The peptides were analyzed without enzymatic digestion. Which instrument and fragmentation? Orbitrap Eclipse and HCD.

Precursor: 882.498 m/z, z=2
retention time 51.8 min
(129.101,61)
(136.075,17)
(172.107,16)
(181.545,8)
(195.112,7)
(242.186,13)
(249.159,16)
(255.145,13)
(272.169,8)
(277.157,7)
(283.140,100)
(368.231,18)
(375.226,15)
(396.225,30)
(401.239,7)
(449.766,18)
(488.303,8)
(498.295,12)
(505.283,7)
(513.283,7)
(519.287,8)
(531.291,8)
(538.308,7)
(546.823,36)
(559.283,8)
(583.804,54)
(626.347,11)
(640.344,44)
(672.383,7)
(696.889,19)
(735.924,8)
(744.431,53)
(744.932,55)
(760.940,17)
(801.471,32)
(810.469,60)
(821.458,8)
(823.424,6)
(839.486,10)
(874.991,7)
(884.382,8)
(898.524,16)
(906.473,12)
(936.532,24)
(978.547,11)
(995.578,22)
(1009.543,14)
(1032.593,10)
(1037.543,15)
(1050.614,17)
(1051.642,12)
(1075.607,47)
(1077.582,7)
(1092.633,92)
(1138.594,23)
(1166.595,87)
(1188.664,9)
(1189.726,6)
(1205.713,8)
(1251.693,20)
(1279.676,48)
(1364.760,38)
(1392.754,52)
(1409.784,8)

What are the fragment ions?
136.075,immonium Y
249.159,a2
255.145,y2-NH3
272.169,y2
277.157,b2
283.140,internal-PGQ
396.225,internal-LPGQ
449.766,y7^2+
498.295,y8^2+
531.291,a5
538.308,y9-NH3^2+
546.823,y9^2+
559.283,b5
672.383,b6
735.924,y13-NH3^2+
744.431,y13^2+
744.932,y13^2+ isotope
801.471,y6
898.524,y7
978.547,y8-NH3
995.578,y8
1075.607,y9-NH3
1092.633,y9
1205.713,y10

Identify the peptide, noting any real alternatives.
{"YLPGQLPPPPLYRPR": "99%"}